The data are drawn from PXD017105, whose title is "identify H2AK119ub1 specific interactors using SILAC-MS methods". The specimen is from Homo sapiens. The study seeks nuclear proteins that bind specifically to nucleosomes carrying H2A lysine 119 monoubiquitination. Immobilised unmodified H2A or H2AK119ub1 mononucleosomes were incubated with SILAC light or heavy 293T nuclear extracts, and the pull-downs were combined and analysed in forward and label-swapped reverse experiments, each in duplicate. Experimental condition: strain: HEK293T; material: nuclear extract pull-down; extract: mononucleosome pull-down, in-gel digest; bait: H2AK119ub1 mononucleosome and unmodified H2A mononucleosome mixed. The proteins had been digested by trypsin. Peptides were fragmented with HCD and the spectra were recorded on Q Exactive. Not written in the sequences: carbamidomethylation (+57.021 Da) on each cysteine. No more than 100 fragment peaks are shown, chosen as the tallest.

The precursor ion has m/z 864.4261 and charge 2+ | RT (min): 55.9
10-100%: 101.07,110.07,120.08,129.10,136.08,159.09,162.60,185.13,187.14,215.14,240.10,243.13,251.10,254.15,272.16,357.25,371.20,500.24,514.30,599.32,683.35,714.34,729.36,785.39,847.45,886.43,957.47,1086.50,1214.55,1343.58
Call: LGTLEQEATADVEWR[+10.0083] [99%]
PTMs: a heavy SILAC label on R15
Share of listed intensity explained: 65%
Bond coverage: 11 of 14
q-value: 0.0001
Source protein: U3 small nucleolar ribonucleoprotein protein IMP4 (IMP4, Q96G21)
Protein positions: 260-274
Species: Homo sapiens
Precursor neutral mass: 1726.838 Da
Order taken from the database: L1-T3, L4-E5
Matched peaks: Q immonium 101.07; W immonium 159.09; y1 185.13; internal TL-CO 187.14; internal TL 215.14; internal LE 243.13; b3-H2O 254.15; b3 272.16; y2 371.20; y3 500.24; b5 514.30; y4 599.32; y5 714.34; y6 785.39; y7 886.43; y8 957.47; y9 1086.50; y10 1214.55